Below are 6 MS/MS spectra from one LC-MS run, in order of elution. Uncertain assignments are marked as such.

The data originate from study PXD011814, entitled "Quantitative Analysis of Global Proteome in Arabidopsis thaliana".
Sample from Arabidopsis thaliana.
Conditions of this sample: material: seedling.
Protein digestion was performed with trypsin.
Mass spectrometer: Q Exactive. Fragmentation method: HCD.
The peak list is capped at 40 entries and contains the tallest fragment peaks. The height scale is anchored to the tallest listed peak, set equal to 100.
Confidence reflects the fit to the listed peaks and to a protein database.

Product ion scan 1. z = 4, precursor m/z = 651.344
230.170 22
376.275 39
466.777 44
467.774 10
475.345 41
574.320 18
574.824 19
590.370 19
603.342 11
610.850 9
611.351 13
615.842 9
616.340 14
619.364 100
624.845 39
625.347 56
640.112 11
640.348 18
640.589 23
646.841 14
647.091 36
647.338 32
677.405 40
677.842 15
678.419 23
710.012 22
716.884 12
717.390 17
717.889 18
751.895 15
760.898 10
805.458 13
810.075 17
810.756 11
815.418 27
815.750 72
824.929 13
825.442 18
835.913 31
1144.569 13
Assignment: none found
Observed mass: 2601.347 Da

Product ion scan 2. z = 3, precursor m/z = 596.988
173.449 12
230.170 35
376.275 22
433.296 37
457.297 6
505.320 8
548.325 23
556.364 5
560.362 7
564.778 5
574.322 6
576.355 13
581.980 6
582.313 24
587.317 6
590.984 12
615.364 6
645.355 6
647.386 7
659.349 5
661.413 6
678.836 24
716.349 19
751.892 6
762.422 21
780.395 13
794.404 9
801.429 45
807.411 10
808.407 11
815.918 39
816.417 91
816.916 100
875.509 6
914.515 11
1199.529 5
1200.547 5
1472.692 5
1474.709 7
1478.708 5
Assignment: unassigned
Observed mass: 1787.942 Da

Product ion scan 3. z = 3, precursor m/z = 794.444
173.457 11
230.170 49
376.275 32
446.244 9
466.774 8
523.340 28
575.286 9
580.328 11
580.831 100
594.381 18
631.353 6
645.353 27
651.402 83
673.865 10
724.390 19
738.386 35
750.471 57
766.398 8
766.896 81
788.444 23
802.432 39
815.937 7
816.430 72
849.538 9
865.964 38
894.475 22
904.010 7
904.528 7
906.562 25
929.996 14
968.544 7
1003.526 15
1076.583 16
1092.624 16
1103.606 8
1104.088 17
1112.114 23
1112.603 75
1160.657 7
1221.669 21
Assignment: (tmt)-SEEK(tmt)LDEGEGVVGAFK(tmt)
Certainty: almost certain
Molecular formula: C97[13C]12H176N21[15N]3O34 | Cleavages seen: 13 of 15 | Observed mass: 2380.310 Da | Order not fixed by the main ion series: S1-E2, L5-D6
Assignments: 230.170 [intact tag] | 376.275 [y1] | 446.244 [b2] | 466.774 [b4++] | 523.340 [y2] | 575.286 [b3] | 580.831 [b6++] | 594.381 [y3] | 645.353 [b7++] | 651.402 [y4] | 673.865 [b8++] | 738.386 [b9++] | 750.471 [y5] | 766.896 [b10++] | 788.444 [precursor-H2O+++] | 816.430 [b11++] | 849.538 [y6] | 865.964 [b12++] | 894.475 [b13++] | 906.562 [y7] | 929.996 [b14++] | 968.544 [y14++] | 1003.526 [b15++] | 1092.624 [y9] | 1160.657 [b6] | 1221.669 [y10]

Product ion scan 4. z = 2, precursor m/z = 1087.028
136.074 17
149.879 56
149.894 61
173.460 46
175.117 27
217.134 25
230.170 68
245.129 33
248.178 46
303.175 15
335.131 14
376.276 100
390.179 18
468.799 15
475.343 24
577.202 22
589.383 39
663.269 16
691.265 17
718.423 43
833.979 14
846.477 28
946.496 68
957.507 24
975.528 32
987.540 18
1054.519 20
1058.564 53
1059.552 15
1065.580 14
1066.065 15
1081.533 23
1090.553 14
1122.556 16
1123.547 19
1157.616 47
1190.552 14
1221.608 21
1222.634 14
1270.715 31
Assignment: LMEYGNMLVM(ox)EQENVK(tmt)
Certainty: almost certain
Molecular formula: C90[13C]4H154N21[15N]O30S3 | Cleavages seen: 9 of 15 | Observed mass: 2172.041 Da | Order not fixed by the main ion series: L1-M2, E3-L8
Assignments: 136.074 [Imm-Y] | 217.134 [a2] | 230.170 [intact tag] | 245.129 [b2] | 335.131 [int YGN] | 376.276 [y1] | 475.343 [y2] | 589.383 [y3] | 691.265 [b6-NH3] | 718.423 [y4] | 846.477 [y5] | 957.507 [y6-H2O] | 975.528 [y6] | 1058.564 [y7-CH4SO] | 1122.556 [y7] | 1221.608 [y8] | 1270.715 [y9-CH4SO]

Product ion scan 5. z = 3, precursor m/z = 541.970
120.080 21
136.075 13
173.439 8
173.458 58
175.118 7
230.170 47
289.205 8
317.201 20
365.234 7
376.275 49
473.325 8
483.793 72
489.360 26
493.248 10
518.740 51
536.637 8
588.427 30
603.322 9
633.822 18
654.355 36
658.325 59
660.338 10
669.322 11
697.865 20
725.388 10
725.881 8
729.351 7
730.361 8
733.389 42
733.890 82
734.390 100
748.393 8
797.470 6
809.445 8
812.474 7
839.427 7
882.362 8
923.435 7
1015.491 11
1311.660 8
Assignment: (tmt)-SPEDAVADVLK(tmt) and a sodium ion in place of a proton (+21.982 Da), position not fixed by the fragments
Certainty: highly likely
Observed mass: 1622.888 Da
Assignments: 230.170 [intact tag] | 289.205 [a1] | 317.201 [b1] | 376.275 [y1] | 483.793 [y7++] | 489.360 [y2] | 588.427 [y3] | 654.355 [y10++] | 658.325 [b4]

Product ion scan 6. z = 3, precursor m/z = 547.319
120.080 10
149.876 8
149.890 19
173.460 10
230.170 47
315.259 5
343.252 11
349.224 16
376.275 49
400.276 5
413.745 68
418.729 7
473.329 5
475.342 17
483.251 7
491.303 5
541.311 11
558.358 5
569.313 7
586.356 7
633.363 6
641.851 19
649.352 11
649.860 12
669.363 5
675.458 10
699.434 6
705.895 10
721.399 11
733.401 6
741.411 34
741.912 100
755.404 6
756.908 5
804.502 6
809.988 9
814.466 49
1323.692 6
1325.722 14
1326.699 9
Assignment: (tmt)-LGWIDESIVK(tmt) + a sodium ion in place of a proton (+21.982 Da) (site open)
Certainty: highly likely
Observed mass: 1638.935 Da
Assignments: 230.170 [intact tag] | 315.259 [a1] | 343.252 [b1] | 376.275 [y1] | 400.276 [b2] | 413.745 [y5++] | 475.342 [y2] | 541.311 [precursor-H2O+++] | 558.358 [a3] | 586.356 [b3] | 649.352 [y9++] | 675.458 [y4] | 699.434 [b4] | 814.466 [b5]